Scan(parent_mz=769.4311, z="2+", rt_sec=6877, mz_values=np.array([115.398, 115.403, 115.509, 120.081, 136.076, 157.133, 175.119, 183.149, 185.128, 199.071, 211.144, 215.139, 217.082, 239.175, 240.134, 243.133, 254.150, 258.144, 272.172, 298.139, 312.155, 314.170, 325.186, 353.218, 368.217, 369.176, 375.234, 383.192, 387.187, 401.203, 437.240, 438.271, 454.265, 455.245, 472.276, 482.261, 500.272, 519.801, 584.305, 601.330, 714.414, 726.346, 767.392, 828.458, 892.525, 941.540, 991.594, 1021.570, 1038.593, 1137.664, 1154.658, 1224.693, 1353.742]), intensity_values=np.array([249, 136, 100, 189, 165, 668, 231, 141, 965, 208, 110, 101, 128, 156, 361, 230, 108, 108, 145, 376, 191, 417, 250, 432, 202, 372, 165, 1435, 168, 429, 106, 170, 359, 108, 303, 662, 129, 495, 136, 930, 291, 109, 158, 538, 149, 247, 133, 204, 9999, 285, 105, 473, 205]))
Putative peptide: ALESVPLNLPESLR, secure
Precursor mass error: -2.3 ppm | Explained intensity: 81% | Bond coverage: 10 of 13 | Peptide ends: one end was not made by the enzyme
Assigned peaks: 1038.593 y9; 383.192 b4-H2O; 185.128 b2; 601.330 y5; 157.133 a2; 482.261 b5-H2O; 828.458 y7; 519.801 y9++; 1224.693 y11; 401.203 b4; 314.170 b3; 472.276 a5; 714.414 y6; 1137.664 y10; 325.186 int(PLN); 941.540 y8; 175.119 y1; 243.133 int(LE); 199.071 int(ES-H2O); 1353.742 y12; 1021.570 y9-NH3; 438.271 int(PLNL); 375.234 y3; 183.149 int(PL-CO); 584.305 y5-NH3; 500.272 b5; 217.082 int(ES); 211.144 int(PL); 215.139 int(LE-CO)

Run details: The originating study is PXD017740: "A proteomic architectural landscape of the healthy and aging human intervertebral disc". Species: Homo sapiens. Sample conditions: material: intervertebral disc; extract: 4M guanidine hydrochloride extract, tryptic peptides; fraction: high pH reversed-phase fraction 2. The peptides result from digestion with trypsin. Instrument: Orbitrap Fusion Lumos; fragmentation: HCD.